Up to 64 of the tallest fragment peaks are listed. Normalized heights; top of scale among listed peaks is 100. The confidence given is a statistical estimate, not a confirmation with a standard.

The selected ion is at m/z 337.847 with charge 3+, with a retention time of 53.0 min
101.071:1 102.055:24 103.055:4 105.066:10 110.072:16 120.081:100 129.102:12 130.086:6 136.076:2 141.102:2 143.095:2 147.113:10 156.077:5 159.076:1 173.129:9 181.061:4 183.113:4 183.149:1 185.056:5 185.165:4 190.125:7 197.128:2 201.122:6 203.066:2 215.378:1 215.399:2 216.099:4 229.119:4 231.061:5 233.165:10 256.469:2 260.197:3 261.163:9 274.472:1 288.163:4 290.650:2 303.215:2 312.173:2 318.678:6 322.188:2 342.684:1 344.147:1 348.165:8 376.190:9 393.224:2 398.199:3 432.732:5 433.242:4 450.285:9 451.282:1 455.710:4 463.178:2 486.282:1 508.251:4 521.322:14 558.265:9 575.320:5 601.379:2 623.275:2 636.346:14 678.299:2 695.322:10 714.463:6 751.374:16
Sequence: FLDDAFRK (prob. 99%)
PTMs: none
Molecular formula: C47H70N12O13
Theoretical neutral mass: 1010.5185 Da
Intensity explained: 56%
Backbone bonds with an ion: 7 of 7
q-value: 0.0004
Neutral mass: 1010.519 Da
Specificity: one end was not made by the enzyme
Order not shown by the fragments: none
What each peak is:
120.08 immonium F
129.10 y1-H2O
130.09 y1-NH3
147.11 y1
201.12 internal LD-CO
203.07 internal DD-CO
229.12 internal LD
231.06 internal DD
233.17 a2
261.16 b2
303.22 y2
318.68 y5^2
344.15 internal LDD
376.19 b3
432.73 y7^2
450.29 y3
521.32 y4
636.35 y5
751.37 y6

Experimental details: Organism of origin: Mus musculus. Recorded for this sample: strain: C57BL/10J; extract: SDS lysate, MED FASP LysC and trypsin digest. Digest: trypsin. Precursors were fragmented using HCD; instrument: Q Exactive HF.